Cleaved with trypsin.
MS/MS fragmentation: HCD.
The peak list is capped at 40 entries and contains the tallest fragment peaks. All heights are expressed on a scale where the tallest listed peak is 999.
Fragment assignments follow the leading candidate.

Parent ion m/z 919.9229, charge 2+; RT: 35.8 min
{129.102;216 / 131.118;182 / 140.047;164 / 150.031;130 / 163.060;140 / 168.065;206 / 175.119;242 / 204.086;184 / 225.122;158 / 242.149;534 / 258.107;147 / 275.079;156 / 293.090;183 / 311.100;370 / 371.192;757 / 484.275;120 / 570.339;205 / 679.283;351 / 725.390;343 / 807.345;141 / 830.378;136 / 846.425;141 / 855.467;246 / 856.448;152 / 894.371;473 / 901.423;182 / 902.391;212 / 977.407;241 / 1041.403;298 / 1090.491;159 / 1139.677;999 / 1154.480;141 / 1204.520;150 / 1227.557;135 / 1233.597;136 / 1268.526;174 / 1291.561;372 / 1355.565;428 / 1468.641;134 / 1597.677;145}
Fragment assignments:
- y1, 175.119
- b2-NH3, 225.122
- b2, 242.149
- QE internal, 258.107
- b3, 371.192
- b4, 484.275
- y6, 679.283
- y7, 807.345
- y8-CH4SO, 830.378
- y8, 894.371
- y9-CH4SO, 977.407
- y9, 1041.403
- y10-CH4SO, 1090.491
- y10, 1154.480
- y11, 1268.526
- y12-CH4SO, 1291.561
- y12, 1355.565
- y13, 1468.641
- y14, 1597.677
Proposed peptides:
1. LQEISNLM(+15.99)SQGGNM(+15.99)ER | 99%
Calculated mass: 1837.8298 Da | Mass error: +0.8 ppm | Share of listed intensity explained: 52% | Bond coverage: 10 of 15 | Observed mass: 1837.831 Da